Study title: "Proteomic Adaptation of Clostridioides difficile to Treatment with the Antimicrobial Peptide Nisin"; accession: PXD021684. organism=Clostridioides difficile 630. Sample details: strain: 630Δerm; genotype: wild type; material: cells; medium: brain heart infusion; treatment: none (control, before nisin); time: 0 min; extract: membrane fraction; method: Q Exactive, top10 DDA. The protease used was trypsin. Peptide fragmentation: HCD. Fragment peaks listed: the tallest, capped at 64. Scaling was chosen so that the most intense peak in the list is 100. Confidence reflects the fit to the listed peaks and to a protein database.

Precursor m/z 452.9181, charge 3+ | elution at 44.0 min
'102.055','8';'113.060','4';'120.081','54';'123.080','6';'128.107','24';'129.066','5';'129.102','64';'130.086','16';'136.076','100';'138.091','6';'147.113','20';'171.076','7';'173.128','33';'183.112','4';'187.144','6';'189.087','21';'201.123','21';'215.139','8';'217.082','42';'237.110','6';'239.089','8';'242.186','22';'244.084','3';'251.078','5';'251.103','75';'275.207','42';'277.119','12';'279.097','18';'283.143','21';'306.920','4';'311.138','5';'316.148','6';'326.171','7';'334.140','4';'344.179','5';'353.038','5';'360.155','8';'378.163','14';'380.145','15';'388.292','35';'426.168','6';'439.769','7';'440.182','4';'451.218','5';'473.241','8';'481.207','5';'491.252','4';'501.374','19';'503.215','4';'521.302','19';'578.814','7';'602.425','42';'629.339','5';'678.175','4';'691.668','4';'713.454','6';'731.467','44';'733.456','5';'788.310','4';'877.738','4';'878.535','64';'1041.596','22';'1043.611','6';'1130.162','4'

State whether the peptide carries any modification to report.
No modifications to list.

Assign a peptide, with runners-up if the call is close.
VTDYFETIIKK
Confidence: 99%

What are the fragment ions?
102.055 (Imm-E) | 120.081 (Imm-F) | 129.102 (y1-H2O) | 130.086 (y1-NH3) | 136.076 (Imm-Y) | 147.113 (y1) | 173.128 (a2) | 183.112 (b2-H2O) | 187.144 (TI-CO internal) | 189.087 (TD-CO internal) | 201.123 (b2) | 215.139 (TI internal) | 217.082 (TD internal) | 242.186 (IK internal) | 251.103 (DY-CO internal) | 275.207 (y2) | 277.119 (FE internal) | 279.097 (DY internal) | 283.143 (YF-CO internal) | 311.138 (YF internal) | 316.148 (b3) | 326.171 (ETI-H2O internal) | 344.179 (ETI internal) | 360.155 (FET-H2O internal) | 378.163 (FET internal) | 380.145 (TDY internal) | 388.292 (y3) | 426.168 (DYF internal) | 439.769 (y7^2) | 440.182 (YFE internal) | 491.252 (FETI internal) | 501.374 (y4) | 521.302 (y8^2) | 578.814 (y9^2) | 602.425 (y5) | 629.339 (y10^2) | 713.454 (y6-H2O) | 731.467 (y6) | 878.535 (y7) | 1041.596 (y8)

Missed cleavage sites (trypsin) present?
After K10; 1 in total.

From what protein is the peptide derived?
PTS system, beta-glucoside-specific IIABC component, bglF5 (bglF5, Q184X5), residues 69 to 79.

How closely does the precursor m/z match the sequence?
m/z (calc) = 452.9185; error = -0.9 ppm.